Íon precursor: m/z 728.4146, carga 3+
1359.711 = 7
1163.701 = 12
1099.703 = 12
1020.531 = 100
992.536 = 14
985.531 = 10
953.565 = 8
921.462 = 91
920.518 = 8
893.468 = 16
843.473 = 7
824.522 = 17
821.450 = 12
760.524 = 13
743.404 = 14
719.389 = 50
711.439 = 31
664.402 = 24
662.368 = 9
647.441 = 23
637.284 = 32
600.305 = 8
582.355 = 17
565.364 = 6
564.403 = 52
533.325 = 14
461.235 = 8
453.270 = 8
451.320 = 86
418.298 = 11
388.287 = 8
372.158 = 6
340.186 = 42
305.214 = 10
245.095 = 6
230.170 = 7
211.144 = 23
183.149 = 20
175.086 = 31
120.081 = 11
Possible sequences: {"[TMTpro]-LDEGW[Oxidation]VPLEIM[Oxidation]IK[TMTpro]": 0.90}
Modifications: a TMTpro tag on the N-terminus, oxidation on W5, oxidation on M11 and a TMTpro tag on K13
Chemical formula: C88[13C]14H165N17[15N]4O28S
Calculated mass: 2182.2205 Da
Error: +0.7 ppm
Share of listed intensity explained: 79%
Source protein: Lupus La protein (SSB, P05455)
Order not shown by the fragments: P7-L8
Annotated peaks: b6 at 1020.531; b5 at 921.462; y1 at 451.320; y2 at 564.403; b4 at 719.389; PLE internal at 340.186; y3 at 711.439; PL internal at 211.144; y3-CH4SO at 647.441; PL-CO internal at 183.149; y4 at 824.522; y7²⁺ at 582.355; a5 at 893.468; a6 at 992.536; b2 at 533.325; y4-CH4SO at 760.524; y7 at 1163.701; y7-CH4SO at 1099.703; b1 at 418.298; intact tag at 305.214; b3 at 662.368; y5 at 953.565; PLEIM[Oxidation] internal at 600.305; PLEI internal at 453.270; b9 at 1359.711

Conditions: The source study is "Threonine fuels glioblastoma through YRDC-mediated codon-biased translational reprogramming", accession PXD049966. The sample material stems from Homo sapiens. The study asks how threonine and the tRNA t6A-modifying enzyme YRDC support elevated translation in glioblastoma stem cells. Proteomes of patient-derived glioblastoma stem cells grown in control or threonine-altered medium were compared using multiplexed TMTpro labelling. The sample: strain: GSC456; material: glioblastoma stem cells; health: glioblastoma; fraction: 04. Protein digestion was performed with trypsin. For these measurements the instrument was Orbitrap Fusion Lumos and fragmentation was done by HCD.